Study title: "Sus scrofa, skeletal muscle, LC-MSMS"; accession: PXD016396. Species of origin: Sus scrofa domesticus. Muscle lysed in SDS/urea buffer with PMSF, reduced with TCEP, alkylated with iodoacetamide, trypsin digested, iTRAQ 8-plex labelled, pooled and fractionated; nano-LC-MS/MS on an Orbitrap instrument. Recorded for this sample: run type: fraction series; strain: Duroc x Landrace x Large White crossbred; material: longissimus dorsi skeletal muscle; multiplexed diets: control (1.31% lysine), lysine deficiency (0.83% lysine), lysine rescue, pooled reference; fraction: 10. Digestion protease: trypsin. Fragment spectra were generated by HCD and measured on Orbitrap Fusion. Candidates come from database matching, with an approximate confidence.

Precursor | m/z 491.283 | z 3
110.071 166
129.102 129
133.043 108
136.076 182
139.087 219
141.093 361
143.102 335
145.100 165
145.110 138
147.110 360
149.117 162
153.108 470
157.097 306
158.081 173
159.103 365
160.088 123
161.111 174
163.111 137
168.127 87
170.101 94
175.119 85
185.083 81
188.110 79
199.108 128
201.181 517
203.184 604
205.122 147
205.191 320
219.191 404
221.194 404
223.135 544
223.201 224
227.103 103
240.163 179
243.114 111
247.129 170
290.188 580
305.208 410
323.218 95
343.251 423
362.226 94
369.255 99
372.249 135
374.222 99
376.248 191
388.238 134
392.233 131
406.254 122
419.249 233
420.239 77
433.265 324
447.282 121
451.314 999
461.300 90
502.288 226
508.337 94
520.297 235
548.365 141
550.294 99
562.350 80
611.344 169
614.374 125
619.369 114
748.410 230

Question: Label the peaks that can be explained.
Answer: [(451.314, "y1 +K[iTRAQ8plex]"), (611.344, "y2 +C[Carbamidomethyl]"), (433.265, "b1 +[iTRAQ8plex]-Q"), (520.297, "b2 +S"), (619.369, "b3 +V"), (748.410, "b4 +E"), (502.288, "b2-H2O"), (133.043, "imm. C(cam)"), (305.208, "intact tag")]

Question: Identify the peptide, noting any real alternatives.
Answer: [iTRAQ8plex]-QSVELC[Carbamidomethyl]K[iTRAQ8plex]
Estimated probability: 98%

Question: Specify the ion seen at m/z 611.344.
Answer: The peak at m/z 611.344 is assigned to y2, which represents the last 2 residues (CK), charge 1+.

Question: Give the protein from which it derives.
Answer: Clathrin heavy chain (A0A4X1SSY6), residues 1617 to 1623 (not unique: other genes encoding it, 3).

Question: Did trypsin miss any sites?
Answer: No site was missed.